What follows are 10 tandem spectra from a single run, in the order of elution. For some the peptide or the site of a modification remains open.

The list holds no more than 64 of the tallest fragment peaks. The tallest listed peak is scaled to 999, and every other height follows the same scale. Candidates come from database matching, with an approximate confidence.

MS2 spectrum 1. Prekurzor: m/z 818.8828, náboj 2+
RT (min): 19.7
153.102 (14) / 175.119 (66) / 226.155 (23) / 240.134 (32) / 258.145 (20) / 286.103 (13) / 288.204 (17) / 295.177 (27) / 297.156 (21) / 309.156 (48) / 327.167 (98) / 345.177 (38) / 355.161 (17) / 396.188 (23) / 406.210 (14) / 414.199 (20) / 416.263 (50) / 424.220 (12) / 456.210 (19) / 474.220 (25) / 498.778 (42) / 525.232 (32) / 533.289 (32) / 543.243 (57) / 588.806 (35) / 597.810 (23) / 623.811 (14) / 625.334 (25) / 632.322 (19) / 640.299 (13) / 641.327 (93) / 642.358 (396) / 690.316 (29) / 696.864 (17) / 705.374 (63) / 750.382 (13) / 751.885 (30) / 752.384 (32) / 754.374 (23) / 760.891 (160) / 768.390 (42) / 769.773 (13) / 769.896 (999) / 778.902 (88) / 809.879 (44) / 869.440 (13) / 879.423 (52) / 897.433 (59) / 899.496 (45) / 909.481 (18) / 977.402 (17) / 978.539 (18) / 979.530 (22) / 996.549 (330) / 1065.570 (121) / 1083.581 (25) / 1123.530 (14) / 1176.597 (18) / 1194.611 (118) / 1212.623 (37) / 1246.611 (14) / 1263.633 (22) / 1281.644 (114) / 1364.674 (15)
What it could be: {"(+42.01)-SKSES(+79.97)PKEPEQLR": "confident"}
Share of listed intensity explained: 78%
Stretches of unproven order: S1-K2, K7-E8, P9-E10
Fragment matches: 175.119 [y1]; 288.204 [y2]; 416.263 [y3]; 642.358 [y5]; 899.496 [y7]; 996.549 [y8]; 498.778 [y8++]; 690.316 [y11++]; 258.145 [b2]; 345.177 [b3]; 474.220 [b4]; 625.334 [y5-NH3]; 978.539 [y8-H2O]; 979.530 [y8-NH3]; 1065.570 [y9-H3PO4]; 533.289 [y9-H3PO4++]; 1194.611 [y10-H3PO4]; 597.810 [y10-H3PO4++]; 1281.644 [y11-H3PO4]; 641.327 [y11-H3PO4++]; 705.374 [y12-H3PO4++]; 240.134 [b2-H2O]; 327.167 [b3-H2O]; 456.210 [b4-H2O]; 543.243 [b5-H3PO4]; 640.299 [b6-H3PO4]; 768.390 [b7-H3PO4]; 897.433 [b8-H3PO4]; 977.402 [b8-H2O]; 1123.530 [b10-H3PO4]; 1364.674 [b12-H3PO4]; 769.896 [prec-H3PO4++]; 809.879 [prec-H2O++]; 226.155 [internal-PK]; 355.161 [internal-PEQ]

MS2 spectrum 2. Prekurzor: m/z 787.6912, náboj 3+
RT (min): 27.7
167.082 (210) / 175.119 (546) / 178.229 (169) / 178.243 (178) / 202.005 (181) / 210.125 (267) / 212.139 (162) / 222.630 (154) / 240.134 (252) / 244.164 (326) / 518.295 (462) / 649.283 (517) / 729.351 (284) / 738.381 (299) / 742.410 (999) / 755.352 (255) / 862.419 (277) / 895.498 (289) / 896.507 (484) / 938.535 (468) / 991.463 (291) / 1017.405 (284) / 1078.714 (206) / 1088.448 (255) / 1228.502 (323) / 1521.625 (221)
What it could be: {"STSASSHAC(+57.02)QAAS(+79.97)PPVPAAASTPK": "probable"}
Share of listed intensity explained: 40%
Stretches of unproven order: S1-Q10, A12-S13, P15-V16, P17-T22, P23-K24
Fragment matches: 244.164 [y2]; 742.410 [y8]; 938.535 [y10]; 518.295 [y11++]; 1017.405 [b10]; 1088.448 [b11]; 1228.502 [b13-H3PO4]; 240.134 [internal-PAA]

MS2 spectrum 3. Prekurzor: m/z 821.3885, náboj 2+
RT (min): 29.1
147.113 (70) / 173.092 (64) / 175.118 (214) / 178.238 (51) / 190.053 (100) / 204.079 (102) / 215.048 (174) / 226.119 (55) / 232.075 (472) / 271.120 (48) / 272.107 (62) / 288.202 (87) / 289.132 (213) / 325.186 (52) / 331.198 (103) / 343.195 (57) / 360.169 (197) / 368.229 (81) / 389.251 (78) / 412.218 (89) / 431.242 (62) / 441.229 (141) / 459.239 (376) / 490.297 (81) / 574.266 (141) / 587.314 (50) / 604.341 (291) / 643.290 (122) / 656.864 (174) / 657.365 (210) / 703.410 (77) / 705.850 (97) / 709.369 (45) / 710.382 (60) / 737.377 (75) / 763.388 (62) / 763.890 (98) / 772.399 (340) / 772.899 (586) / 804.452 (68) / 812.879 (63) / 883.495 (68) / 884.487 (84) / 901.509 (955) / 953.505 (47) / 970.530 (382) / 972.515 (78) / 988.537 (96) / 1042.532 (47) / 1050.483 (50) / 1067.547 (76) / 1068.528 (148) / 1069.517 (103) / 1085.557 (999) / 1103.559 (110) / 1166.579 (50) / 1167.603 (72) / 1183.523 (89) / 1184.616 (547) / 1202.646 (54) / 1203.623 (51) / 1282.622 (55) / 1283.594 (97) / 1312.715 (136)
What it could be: {"AC(+57.02)KVDS(+79.97)PTVNTTLR": "confident"}
Share of listed intensity explained: 77%
Stretches of unproven order: A1-C2
Fragment matches: 175.118 [y1]; 288.202 [y2]; 389.251 [y3]; 490.297 [y4]; 604.341 [y5]; 703.410 [y6]; 804.452 [y7]; 901.509 [y8]; 1183.523 [y10]; 705.850 [y12++]; 232.075 [b2]; 360.169 [b3]; 459.239 [b4]; 574.266 [b5]; 587.314 [y5-NH3]; 883.495 [y8-H2O]; 884.487 [y8-NH3]; 970.530 [y9-H3PO4]; 1050.483 [y9-H2O]; 1085.557 [y10-H3PO4]; 1184.616 [y11-H3PO4]; 1312.715 [y12-H3PO4]; 656.864 [y12-H3PO4++]; 441.229 [b4-H2O]; 643.290 [b6-H3PO4]; 204.079 [a2]; 431.242 [a4]; 772.399 [prec-H3PO4++]; 812.879 [prec-NH3++]; 289.132 [internal-C(+57.02)K]; 343.195 [internal-KVD]; 412.218 [internal-PTVN]; 657.365 [y12-H3PO4++ iso1]; 772.899 [prec-H3PO4++ iso1]

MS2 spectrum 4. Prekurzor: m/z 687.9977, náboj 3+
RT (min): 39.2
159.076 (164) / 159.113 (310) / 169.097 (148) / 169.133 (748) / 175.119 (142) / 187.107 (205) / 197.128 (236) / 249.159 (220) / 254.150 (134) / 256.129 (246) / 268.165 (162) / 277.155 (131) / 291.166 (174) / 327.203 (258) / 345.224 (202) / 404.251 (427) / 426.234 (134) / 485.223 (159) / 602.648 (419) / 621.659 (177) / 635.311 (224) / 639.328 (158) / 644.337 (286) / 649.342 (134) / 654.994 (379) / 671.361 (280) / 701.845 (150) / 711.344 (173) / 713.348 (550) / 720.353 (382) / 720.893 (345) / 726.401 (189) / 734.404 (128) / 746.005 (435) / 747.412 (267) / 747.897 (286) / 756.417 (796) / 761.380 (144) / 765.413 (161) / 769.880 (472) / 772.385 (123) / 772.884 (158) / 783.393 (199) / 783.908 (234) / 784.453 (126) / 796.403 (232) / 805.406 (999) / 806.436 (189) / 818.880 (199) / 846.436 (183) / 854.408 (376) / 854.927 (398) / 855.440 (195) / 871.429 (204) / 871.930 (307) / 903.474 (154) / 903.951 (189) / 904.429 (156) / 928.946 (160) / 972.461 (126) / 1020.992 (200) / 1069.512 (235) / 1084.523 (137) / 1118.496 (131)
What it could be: {"TGPVAVAS(+79.97)LRRSTS(+79.97)DIGSK": "unlikely", "TGPVAVASLRRS(+79.97)TS(+79.97)DIGSK": "unlikely", "TGPVAVAS(+79.97)LRRS(+79.97)TSDIGSK": "unlikely", "TGPVAVASLRRST(+79.97)S(+79.97)DIGSK": "unlikely"}
Fragment matches for the leading candidate: 291.166 [y3]; 404.251 [y4]; 818.880 [y14++]; 854.408 [y15++]; 159.076 [b2]; 256.129 [b3]; 426.234 [b5]; 720.353 [y13-H3PO4++]; 769.880 [y14-H3PO4++]; 805.406 [y15-H3PO4++]; 854.927 [y16-H3PO4++]; 903.474 [y17-H3PO4++]; 972.461 [y18-NH3++]; 254.150 [internal-GPV]; 268.165 [internal-PVA]

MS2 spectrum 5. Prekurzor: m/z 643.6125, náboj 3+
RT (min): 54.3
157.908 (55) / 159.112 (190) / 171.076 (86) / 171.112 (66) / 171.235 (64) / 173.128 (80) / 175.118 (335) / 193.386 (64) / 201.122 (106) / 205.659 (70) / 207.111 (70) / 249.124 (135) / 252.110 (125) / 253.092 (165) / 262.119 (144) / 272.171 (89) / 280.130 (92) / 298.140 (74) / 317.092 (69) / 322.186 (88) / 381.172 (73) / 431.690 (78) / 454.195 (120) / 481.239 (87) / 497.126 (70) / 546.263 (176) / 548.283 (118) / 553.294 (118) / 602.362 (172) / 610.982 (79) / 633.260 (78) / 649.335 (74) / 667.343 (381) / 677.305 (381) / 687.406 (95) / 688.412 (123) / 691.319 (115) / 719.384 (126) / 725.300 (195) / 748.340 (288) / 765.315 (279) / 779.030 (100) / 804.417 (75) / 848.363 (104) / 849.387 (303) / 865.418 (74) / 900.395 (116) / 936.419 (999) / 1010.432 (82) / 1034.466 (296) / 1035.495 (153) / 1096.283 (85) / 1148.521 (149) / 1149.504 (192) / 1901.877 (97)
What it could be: {"SVS(+79.97)PTVNPMSTAMQNER": "possible", "S(+79.97)VSPTVNPMSTAMQNER": "unlikely", "SVSPT(+79.97)VNPMSTAMQNER": "unlikely"}
Fragment matches for the leading candidate: 175.118 [y1]; 546.263 [y4]; 677.305 [y5]; 748.340 [y6]; 849.387 [y7]; 936.419 [y8]; 765.315 [b7]; 553.294 [b6-H3PO4]; 633.260 [b6-H2O]; 667.343 [b7-H3PO4]; 159.112 [a2]; 173.128 [internal-TV-CO]; 201.122 [internal-TV]

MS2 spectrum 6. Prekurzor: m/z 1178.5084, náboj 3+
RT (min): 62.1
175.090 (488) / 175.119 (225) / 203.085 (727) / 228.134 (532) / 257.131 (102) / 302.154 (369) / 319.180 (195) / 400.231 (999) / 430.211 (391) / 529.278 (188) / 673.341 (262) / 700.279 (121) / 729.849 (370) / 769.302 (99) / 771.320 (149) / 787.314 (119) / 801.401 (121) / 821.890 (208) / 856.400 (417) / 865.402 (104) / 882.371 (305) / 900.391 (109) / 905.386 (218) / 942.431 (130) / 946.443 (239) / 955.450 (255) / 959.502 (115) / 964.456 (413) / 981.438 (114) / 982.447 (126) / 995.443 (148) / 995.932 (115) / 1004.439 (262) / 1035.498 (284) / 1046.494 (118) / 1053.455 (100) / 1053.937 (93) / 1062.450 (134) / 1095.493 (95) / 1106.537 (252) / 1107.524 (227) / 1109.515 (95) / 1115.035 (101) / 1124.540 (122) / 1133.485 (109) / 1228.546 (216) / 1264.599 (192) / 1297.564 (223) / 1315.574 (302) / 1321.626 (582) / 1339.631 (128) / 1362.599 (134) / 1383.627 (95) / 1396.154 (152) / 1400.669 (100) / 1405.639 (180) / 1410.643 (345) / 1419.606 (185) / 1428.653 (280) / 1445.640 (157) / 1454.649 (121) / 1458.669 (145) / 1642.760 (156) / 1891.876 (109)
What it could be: {"AMVQVSDQTMHSIPTS(+79.97)PSHGSAAAYQGFS(+79.97)PQR": "probable", "AMVQVSDQTMHSIPT(+79.97)SPSHGSAAAYQGFS(+79.97)PQR": "unlikely"}
Share of listed intensity explained: 68%
Stretches of unproven order: A1-M2, S6-H11, P14-H19, S21-A23, Y25-Q26, G27-S29, P30-Q31
Fragment matches for the leading candidate: 175.119 [y1]; 400.231 [y3]; 771.320 [y6]; 1062.450 [y8]; 1133.485 [y9]; 1362.599 [y12]; 1419.606 [y13]; 203.085 [b2]; 302.154 [b3]; 430.211 [b4]; 529.278 [b5]; 1228.546 [b11]; 1315.574 [b12]; 1428.653 [b13]; 673.341 [y6-H3PO4]; 801.401 [y7-H3PO4]; 964.456 [y8-H3PO4]; 1035.498 [y9-H3PO4]; 1106.537 [y10-H3PO4]; 1264.599 [y12-H3PO4]; 1321.626 [y13-H3PO4]; 1458.669 [y14-H3PO4]; 729.849 [y14-H3PO4++]; 1642.760 [y16-H3PO4]; 821.890 [y16-H3PO4++]; 905.386 [y17-H3PO4++]; 1004.439 [y19-H3PO4++]; 942.431 [b9-H2O]; 1297.564 [b12-H2O]; 1410.643 [b13-H2O]; 175.090 [a2]; 1400.669 [a13]; 228.134 [internal-VQ]

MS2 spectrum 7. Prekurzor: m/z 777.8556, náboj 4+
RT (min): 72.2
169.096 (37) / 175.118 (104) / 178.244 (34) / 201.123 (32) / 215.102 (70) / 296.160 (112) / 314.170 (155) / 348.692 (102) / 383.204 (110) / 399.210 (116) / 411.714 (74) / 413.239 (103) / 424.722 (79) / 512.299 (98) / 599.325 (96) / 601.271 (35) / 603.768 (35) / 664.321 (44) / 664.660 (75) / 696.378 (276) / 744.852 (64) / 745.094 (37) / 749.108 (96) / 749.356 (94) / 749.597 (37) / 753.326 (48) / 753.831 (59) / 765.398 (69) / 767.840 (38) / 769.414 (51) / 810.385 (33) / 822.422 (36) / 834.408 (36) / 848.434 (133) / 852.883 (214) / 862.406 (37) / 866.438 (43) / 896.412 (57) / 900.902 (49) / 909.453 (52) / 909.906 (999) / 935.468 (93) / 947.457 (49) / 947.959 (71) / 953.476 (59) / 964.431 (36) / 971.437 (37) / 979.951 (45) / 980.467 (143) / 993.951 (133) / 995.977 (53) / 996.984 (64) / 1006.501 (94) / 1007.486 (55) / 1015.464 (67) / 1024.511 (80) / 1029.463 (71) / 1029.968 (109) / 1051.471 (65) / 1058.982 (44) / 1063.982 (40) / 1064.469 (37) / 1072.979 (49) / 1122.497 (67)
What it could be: {"AT(+79.97)VVVEATEPEPSGSIGNPAASTS(+79.97)PSLSHR": "possible", "ATVVVEAT(+79.97)EPEPSGSIGNPAASTS(+79.97)PSLSHR": "unlikely", "ATVVVEATEPEPSGS(+79.97)IGNPAASTS(+79.97)PSLSHR": "unlikely", "ATVVVEATEPEPS(+79.97)GSIGNPAASTS(+79.97)PSLSHR": "unlikely"}
Fragment matches for the leading candidate: 175.118 [y1]; 399.210 [y3]; 512.299 [y4]; 599.325 [y5]; 696.378 [y6]; 348.692 [y6++]; 964.431 [y8]; 1051.471 [y9]; 1122.497 [y10]; 753.326 [y22+++]; 765.398 [y7-H3PO4]; 383.204 [y7-H3PO4++]; 866.438 [y8-H3PO4]; 953.476 [y9-H3PO4]; 1024.511 [y10-H3PO4]

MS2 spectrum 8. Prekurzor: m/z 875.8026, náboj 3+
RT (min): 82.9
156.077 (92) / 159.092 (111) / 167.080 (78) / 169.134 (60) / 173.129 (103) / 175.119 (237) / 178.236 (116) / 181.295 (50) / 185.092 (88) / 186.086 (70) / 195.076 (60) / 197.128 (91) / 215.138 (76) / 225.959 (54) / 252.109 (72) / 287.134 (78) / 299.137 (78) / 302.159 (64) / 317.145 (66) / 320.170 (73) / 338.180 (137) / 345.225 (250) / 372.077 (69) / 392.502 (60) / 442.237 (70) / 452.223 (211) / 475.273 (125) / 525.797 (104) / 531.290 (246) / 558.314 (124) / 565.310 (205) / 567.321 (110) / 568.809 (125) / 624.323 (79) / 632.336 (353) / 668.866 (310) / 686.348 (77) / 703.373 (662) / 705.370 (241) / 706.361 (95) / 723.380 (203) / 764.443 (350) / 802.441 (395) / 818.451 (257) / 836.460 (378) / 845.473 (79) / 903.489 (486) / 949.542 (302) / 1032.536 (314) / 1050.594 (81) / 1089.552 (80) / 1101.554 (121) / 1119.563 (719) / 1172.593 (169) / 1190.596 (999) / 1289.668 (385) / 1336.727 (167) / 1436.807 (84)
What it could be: {"SIHNLGTILTTNAVASETVATGEGLR": "confident"}
Share of listed intensity explained: 83%
Stretches of unproven order: S1-H3, G6-T7, T11-A13, G22-E23, G24-L25
Fragment matches: 175.119 [y1]; 345.225 [y3]; 531.290 [y5]; 632.336 [y6]; 703.373 [y7]; 802.441 [y8]; 903.489 [y9]; 1032.536 [y10]; 1119.563 [y11]; 1190.596 [y12]; 1289.668 [y13]; 338.180 [b3]; 452.223 [b4]; 565.310 [b5]; 723.380 [b7]; 836.460 [b8]; 949.542 [b9]; 475.273 [b9++]; 1050.594 [b10]; 525.797 [b10++]; 1336.727 [b13]; 668.866 [b13++]; 686.348 [y7-NH3]; 1101.554 [y11-H2O]; 1172.593 [y12-H2O]; 320.170 [b3-H2O]; 705.370 [b7-H2O]; 706.361 [b7-NH3]; 818.451 [b8-H2O]; 567.321 [b11-H2O++]; 173.129 [a2]; 186.086 [internal-NA]; 197.128 [internal-TI-H2O]; 215.138 [internal-TI]; 252.109 [internal-HN]; 287.134 [internal-TNA]; 299.137 [internal-TTN-H2O]; 317.145 [internal-TTN]

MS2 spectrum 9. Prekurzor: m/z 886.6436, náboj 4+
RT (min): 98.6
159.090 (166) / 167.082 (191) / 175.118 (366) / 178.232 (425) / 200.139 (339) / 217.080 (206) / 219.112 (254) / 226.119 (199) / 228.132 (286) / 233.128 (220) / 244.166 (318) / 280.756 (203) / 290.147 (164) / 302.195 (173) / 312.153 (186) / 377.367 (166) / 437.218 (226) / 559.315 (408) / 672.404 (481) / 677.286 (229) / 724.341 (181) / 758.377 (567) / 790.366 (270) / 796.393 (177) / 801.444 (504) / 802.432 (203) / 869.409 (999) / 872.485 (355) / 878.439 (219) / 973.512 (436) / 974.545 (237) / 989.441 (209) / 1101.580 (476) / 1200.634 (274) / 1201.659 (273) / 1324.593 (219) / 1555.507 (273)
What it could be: {"S(+79.97)QGPRDTDDDEEEPDPYGFIVQTAEIAEIAR": "likely", "SQGPRDT(+79.97)DDDEEEPDPYGFIVQTAEIAEIAR": "unlikely", "SQGPRDTDDDEEEPDPY(+79.97)GFIVQTAEIAEIAR": "unlikely"}
Fragment matches for the leading candidate: 175.118 [y1]; 559.315 [y5]; 672.404 [y6]; 801.444 [y7]; 872.485 [y8]; 973.512 [y9]; 1101.580 [y10]; 312.153 [b6-H3PO4++]; 724.341 [b7-H3PO4]; 677.286 [internal-PDPYGF]

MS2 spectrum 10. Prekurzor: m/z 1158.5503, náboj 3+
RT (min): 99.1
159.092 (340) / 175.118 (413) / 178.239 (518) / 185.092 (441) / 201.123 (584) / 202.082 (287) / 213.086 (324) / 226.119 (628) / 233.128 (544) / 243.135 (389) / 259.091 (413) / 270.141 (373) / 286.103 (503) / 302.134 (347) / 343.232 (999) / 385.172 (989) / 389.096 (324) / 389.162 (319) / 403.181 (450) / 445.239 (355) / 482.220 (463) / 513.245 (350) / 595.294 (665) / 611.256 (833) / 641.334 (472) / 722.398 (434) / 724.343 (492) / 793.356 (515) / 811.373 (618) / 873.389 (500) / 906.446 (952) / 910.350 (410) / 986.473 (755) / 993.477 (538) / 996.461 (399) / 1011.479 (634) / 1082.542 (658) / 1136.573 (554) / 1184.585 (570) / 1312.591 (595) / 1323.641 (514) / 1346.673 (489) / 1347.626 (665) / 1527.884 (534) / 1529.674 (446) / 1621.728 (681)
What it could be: {"ASWHELSISVSDVSLSDEGQYTC(+57.02)SLFTMPVK": "probable"}
Share of listed intensity explained: 41%
Stretches of unproven order: A1-H4, I8-S9, V10-D12, V13-Q20, Y21-T22, C23-L25, F26-M28, P29-K31
Fragment matches: 343.232 [y3]; 722.398 [y6]; 1082.542 [y9]; 1346.673 [y11]; 482.220 [b4]; 611.256 [b5]; 724.343 [b6]; 811.373 [b7]; 1011.479 [b9]; 1312.591 [b12]; 1323.641 [y24-NH3++]; 793.356 [b7-H2O]; 906.446 [b8-H2O]; 993.477 [b9-H2O]; 302.134 [internal-VSD]; 403.181 [internal-SLSD]; 159.092 [imm W]

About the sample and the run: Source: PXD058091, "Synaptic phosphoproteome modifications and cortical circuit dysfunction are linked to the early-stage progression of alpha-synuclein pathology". Sample: Mus musculus. Cortex homogenized in ammonium bicarbonate with inhibitors, acetone precipitated, reduced/alkylated (iodoethanol), barocycler trypsin digestion, C18 desalting, PolyMAC phosphopeptide enrichment; nanoLC C18 160-min gradient, Orbitrap Fusion Lumos DDA HCD. Recorded for this sample: strain: C57; material: sensorimotor cortex homogenate; treatment: alpha-synuclein preformed fibrils; time: 3 months post-injection; extract: phosphopeptide enrichment (PolyMAC). Proteins were digested with trypsin. Spectra were recorded on Orbitrap Fusion Lumos using HCD fragmentation.